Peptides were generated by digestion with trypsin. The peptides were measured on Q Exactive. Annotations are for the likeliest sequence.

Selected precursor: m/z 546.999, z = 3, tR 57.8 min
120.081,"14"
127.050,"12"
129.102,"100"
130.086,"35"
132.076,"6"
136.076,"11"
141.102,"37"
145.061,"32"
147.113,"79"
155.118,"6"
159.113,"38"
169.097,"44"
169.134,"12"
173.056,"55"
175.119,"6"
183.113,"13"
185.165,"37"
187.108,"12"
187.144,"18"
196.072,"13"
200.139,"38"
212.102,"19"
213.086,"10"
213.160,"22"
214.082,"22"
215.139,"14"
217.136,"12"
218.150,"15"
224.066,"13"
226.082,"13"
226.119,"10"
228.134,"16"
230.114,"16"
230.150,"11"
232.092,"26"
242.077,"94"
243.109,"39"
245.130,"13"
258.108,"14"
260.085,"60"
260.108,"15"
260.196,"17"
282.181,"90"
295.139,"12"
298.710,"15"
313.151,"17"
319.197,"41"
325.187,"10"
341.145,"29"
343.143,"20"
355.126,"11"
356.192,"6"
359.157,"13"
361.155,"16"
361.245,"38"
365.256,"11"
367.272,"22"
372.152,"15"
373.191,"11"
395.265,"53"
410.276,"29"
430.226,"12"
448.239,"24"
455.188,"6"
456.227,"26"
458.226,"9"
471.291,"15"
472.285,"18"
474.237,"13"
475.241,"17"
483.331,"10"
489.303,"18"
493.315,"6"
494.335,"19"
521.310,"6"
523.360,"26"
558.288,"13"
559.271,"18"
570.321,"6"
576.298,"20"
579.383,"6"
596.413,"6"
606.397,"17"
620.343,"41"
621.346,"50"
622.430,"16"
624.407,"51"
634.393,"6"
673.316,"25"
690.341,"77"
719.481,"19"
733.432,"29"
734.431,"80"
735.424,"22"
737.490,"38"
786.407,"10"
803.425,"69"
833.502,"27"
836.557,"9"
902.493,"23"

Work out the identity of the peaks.
147.11 y1 +K
218.15 y2 +A
319.20 y3 +T
448.24 y4 +E
576.30 y5 +Q
690.34 y6 +N
803.43 y7 +L
902.49 y8 +V
215.14 b2 +IT
624.41 b6
737.49 b7 +L
836.56 b8 +V
129.10 y1-H2O
130.09 y1-NH3
200.14 y2-H2O
430.23 y4-H2O
558.29 y5-H2O
559.27 y5-NH3
673.32 y6-NH3
493.32 b5-H2O
606.40 b6-H2O
719.48 b7-H2O
187.14 a2
596.41 a6
282.18 internal-PAL
341.15 internal-QET-H2O
356.19 internal-LNQ
359.16 internal-QET
372.15 internal-NQE
395.27 internal-PALL
410.28 internal-KPAL
494.34 internal-PALLV

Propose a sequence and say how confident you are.
ITKPALLVLNQETAK
Probability: 99%

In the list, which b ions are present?
b2, b6, b7 and b8.

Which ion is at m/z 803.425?
mz=803.425; ion=y7; description=the last 7 residues (LNQETAK), charge 1+